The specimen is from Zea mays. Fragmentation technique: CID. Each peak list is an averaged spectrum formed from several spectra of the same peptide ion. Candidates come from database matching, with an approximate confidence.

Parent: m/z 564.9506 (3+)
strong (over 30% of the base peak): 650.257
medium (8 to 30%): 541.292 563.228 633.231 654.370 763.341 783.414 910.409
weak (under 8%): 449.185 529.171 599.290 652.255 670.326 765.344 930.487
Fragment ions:
449.19: y3 +NC[Carbamidomethyl]R
563.23: y4 +N
650.26: y5 +S
763.34: y6 +L
910.41: y7 +F
541.29: b5
654.37: b6 +L
783.41: b7 +E
930.49: b8 +F
633.23: y5-NH3
Ranked matches:
1) ALIQDLEFLSNNC[Carbamidomethyl]R (confident, 99%)
PTMs: carbamidomethylation on C13; Calculated mass: 1691.8301 Da; Share of listed intensity explained: 87%; Backbone bonds with an ion: 7 of 13; Residues whose order the peaks leave open: A1-D5, N12-R14